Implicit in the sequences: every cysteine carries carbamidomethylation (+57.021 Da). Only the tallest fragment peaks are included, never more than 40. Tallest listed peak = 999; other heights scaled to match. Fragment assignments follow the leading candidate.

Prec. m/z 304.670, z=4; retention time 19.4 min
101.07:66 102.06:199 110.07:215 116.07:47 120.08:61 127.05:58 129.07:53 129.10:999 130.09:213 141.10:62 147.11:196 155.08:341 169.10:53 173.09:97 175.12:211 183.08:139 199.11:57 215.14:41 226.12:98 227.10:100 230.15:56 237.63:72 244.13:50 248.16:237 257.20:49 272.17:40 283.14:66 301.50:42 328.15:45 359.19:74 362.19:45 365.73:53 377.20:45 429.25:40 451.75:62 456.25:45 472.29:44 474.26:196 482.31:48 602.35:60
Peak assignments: 147.11 is y1 +K; 248.16 is y2 +T; 377.20 is y3 +E; 474.26 is y4 +P; 237.63 is y4++; 602.35 is y5 +K; 365.73 is y6++ +K; 451.75 is y8++ +GD; 301.50 is y8+++; 129.10 is y1-H2O; 130.09 is y1-NH3; 230.15 is y2-H2O; 116.07 is y2-NH3++; 359.19 is y3-H2O; 456.25 is y4-H2O; 215.14 is a2; 328.15 is int. PET; 429.25 is int. GDKK; 102.06 is E immonium
First choice: LEAGDKKPETK
Posterior probability: 99%
Chemical formula: C52H90N14O19 | Matched intensity: 58% | Bond coverage: 7 of 10 | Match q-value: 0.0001 | Source protein: NADH dehydrogenase [ubiquinone] iron-sulfur protein 3, mitochondrial (Ndufs3, Q9DCT2) | Order not shown by the fragments: L1-A3, G4-D5

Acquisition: Organism(s): Mus musculus. Sample details: strain: C57BL/6J; material: hippocampus; time: 7 days after status epilepticus induction. Peptides were produced with trypsin as the protease. Spectrometer: Q Exactive.